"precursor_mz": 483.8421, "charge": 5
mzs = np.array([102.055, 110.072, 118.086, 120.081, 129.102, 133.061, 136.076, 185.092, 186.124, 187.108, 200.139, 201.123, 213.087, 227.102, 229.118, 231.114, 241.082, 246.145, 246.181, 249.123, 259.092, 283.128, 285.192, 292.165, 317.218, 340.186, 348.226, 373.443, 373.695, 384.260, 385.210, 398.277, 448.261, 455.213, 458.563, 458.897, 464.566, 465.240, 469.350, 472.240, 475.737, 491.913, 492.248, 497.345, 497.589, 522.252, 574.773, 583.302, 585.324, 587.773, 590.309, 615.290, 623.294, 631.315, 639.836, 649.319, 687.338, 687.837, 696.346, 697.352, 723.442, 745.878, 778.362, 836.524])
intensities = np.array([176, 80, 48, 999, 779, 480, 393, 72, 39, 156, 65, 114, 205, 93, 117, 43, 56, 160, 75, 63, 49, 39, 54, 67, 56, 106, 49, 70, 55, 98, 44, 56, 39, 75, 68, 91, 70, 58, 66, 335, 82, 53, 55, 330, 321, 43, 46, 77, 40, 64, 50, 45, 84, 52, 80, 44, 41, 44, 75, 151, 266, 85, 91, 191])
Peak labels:
- 118.086: y1
- 246.181: y2
- 317.218: y3
- 448.261: y4
- 585.324: y5
- 475.737: y8^2+
- 583.302: y10^2+
- 639.836: y11^2+
- 697.352: y12^2+
- 465.240: y12^3+
- 745.878: y13^2+
- 497.589: y13^3+
- 292.165: b2
- 649.319: b5
- 778.362: b6
- 631.315: b5-H2O
- 102.055: imm. E
- 110.072: imm. H
- 120.081: imm. F
- 136.076: imm. Y
Plausible peptides:
#1 YKVEEEFPDLSKHNNHMAKV (prob. 0.99)
PTMs: none
Calculated mass: 2414.1689 Da
Error: +2.2 ppm
Backbone bonds with an ion: 13 of 19
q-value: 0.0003
Protein match: creatine kinase (C7ASM1)
Location: 14-33

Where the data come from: Organism: Siniperca chuatsi. The study profiles the peptidome of Chouguiyu, a traditional fermented mandarin fish, after 0, 4 and 8 days of fermentation, with three samples per time point. It aims to identify ACE inhibitory peptides, their precursor proteins, and the microbes whose proteases may form them. Conditions of this sample: material: fermented fish (Chouguiyu); treatment: spontaneous fermentation; time: 8 days fermentation; extract: peptide extract (0.01 M HCl, ethanol deproteinised). The peptides were measured without protease digestion. Fragmentation by HCD; spectra measured on Q Exactive HF.